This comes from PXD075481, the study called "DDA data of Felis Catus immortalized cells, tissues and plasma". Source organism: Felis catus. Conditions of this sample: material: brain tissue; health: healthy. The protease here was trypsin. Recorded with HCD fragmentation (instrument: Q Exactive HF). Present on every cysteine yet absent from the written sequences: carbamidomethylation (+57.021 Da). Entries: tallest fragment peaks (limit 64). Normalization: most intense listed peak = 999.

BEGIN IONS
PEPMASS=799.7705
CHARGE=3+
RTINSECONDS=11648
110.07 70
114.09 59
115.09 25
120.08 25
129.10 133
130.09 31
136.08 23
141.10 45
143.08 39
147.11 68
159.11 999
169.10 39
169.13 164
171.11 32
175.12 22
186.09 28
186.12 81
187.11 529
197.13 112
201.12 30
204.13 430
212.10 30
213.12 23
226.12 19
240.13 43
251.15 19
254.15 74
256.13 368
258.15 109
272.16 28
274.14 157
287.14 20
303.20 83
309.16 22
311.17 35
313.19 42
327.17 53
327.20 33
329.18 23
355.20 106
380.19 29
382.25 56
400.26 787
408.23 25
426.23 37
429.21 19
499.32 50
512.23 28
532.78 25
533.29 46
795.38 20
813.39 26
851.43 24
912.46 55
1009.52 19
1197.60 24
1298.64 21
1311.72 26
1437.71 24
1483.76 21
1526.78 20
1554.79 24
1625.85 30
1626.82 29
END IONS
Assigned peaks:
159.11	a2
400.26	y4
187.11	b2
204.13	y2
256.13	b3-H2O
169.13	internal VP-CO
274.14	b3
129.10	y1-H2O
197.13	internal VP
258.15	internal SVA
355.20	b4-H2O
303.20	y3
186.12	y2-H2O
254.15	internal PVG
110.07	imm(H)
147.11	y1
382.25	y4-H2O
499.32	y5
240.13	internal SVA-H2O
169.10	b2-H2O
143.08	internal AA
426.23	b5-H2O
171.11	internal VA
130.09	y1-NH3
201.12	internal SL
186.09	internal GQ
1311.72	y12
115.09	internal AA-CO
329.18	internal SVAA
287.14	internal GQT
251.15	internal LH
Rank 1: SVSVAAGQTATLHCTLTSLVPVGK
Confidence: probable
Theoretical neutral mass: 2396.2733 Da; Mass error: +6.8 ppm; Share of listed intensity explained: 83%; Backbone bonds with an ion: 8 of 23; Protein match: Ig-like domain-containing protein (SIRPA, A0ABI8ALJ4); Protein positions: 42-65; Taxon: Felis catus; Residues the ladder does not order: S1-V2, V4-L12, H13-L19